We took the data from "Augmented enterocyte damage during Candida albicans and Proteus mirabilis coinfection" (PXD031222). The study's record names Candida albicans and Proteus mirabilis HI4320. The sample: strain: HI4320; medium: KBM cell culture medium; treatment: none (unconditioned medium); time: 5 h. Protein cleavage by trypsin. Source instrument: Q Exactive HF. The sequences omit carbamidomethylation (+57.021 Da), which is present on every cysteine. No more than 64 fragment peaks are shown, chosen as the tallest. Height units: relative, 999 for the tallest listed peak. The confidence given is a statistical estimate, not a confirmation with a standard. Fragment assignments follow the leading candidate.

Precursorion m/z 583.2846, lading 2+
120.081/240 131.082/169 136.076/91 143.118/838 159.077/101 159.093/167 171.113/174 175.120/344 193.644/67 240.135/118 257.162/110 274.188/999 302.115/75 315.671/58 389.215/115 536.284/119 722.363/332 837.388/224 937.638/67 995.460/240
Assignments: F immonium = 120.081; int SA-CO = 131.082; a2 = 143.118; int SA = 159.077; W immonium = 159.093; b2 = 171.113; y1 = 175.120; b3-H2O = 240.135; y2-NH3 = 257.162; y2 = 274.188; int DW = 302.115; y3 = 389.215; y4 = 536.284; y5 = 722.363; y6 = 837.388; y8 = 995.460
Peptide call: GISADWFDVR (very strong)
PTMs: none
Monoisotopic mass: 1164.5564 Da
Mass error: -1.5 ppm
Bonds covered: 7 of 9
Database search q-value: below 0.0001
Source protein: Aspartokinase (lysC, B4EYR9)
Protein positions: 142-151
Taxon: Proteus mirabilis
Observed mass: 1164.555 Da